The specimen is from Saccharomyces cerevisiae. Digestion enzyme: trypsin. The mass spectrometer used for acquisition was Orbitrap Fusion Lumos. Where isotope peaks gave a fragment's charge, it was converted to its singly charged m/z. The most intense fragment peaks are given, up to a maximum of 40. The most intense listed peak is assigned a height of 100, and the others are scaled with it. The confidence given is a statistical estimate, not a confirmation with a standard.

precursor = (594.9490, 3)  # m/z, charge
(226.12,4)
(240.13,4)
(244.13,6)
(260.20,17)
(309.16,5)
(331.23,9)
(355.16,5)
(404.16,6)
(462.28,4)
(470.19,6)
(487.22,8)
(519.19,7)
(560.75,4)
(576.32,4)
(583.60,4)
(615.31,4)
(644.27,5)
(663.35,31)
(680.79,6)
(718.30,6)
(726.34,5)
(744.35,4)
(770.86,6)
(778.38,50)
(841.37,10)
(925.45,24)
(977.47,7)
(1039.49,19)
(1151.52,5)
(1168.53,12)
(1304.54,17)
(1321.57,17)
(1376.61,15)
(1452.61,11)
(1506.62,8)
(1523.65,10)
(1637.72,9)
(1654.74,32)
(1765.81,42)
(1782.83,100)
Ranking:
#1 KDNEKENFDSNMAIK, probability 0.99
Mods: none
Formula: C74H119N21O28S
Error: -0.1 ppm
Bond coverage: 12 of 14
From protein: Nucleoporin NUP159 (NUP159, P40477)
Species: Saccharomyces cerevisiae
Neutral mass: 1781.825 Da
Marked peaks: b2-H2O (226.12); b2 (244.13); y2 (260.20); y3 (331.23); internal SNMA (404.16); y4 (462.28); b4-NH3 (470.19); b4 (487.22); b9^2 (560.75); y5 (576.32); b5 (615.31); y6 (663.35); b12-NH3^2 (718.30); b6-H2O (726.34); b6 (744.35); y7 (778.38); b7-NH3 (841.37); y8 (925.45); y9 (1039.49); y10-NH3 (1151.52); y10 (1168.53); b11-NH3 (1304.54); b11 (1321.57); b12 (1452.61); b13-NH3 (1506.62); b13 (1523.65); y14-NH3 (1637.72); y14 (1654.74); precursor (1782.83)